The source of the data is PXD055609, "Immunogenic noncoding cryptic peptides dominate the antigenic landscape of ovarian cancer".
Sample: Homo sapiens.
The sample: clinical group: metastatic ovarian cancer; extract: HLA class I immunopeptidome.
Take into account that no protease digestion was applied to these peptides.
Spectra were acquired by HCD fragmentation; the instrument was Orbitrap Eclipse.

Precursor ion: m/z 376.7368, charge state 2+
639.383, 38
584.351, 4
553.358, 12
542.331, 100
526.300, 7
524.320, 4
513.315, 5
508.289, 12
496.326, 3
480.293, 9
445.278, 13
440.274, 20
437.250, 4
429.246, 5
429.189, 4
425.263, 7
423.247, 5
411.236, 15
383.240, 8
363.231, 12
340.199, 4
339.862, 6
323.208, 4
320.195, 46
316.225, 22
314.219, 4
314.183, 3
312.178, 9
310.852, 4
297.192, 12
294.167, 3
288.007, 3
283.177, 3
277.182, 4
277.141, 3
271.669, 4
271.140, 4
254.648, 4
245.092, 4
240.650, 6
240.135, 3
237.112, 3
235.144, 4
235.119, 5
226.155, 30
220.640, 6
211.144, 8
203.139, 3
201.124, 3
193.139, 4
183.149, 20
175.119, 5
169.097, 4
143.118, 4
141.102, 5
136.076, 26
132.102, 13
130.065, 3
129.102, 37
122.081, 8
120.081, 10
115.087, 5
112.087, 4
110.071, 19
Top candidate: IPPKGGAL, 80% or LPPKNAI, 15%
Observed mass: 751.459 Da
Fragment annotation for the leading candidate:
mz,ion
132.102,y_1
203.139,y_2
445.278,y_5
542.331,y_6
271.669,y_6++
639.383,y_7
320.195,y_7++
211.144,b_2
183.149,a_2
283.177,internal-PKG
314.183,internal-KGGA
323.208,internal-PPK
340.199,internal-PKGG
411.236,internal-PKGGA
437.250,internal-PPKGG
508.289,internal-PPKGGA